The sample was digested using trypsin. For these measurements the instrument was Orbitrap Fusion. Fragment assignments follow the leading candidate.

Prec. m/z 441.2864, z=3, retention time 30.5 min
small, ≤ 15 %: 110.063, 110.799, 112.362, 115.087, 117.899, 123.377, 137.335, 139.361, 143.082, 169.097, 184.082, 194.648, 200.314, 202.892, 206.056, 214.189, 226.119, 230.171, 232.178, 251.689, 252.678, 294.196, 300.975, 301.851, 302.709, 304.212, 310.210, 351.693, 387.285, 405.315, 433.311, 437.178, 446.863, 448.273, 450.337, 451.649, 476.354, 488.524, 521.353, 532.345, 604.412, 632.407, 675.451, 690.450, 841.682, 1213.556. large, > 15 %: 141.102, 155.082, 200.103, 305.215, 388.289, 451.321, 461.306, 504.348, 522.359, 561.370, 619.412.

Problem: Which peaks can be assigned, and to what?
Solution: {"y1": 451.32, "y2": 522.36, "y3": 619.41, "y3++": 310.21, "y4": 690.45, "b3": 200.10, "b4": 632.41, "y1-H2O": 433.31, "y2-H2O": 504.35, "a4": 604.41, "internal-GAK[TMTpro]": 561.37, "cleaved tag": 305.22}

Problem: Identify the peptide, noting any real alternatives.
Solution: {"AGAK[TMTpro]APAK[TMTpro]": 0.98}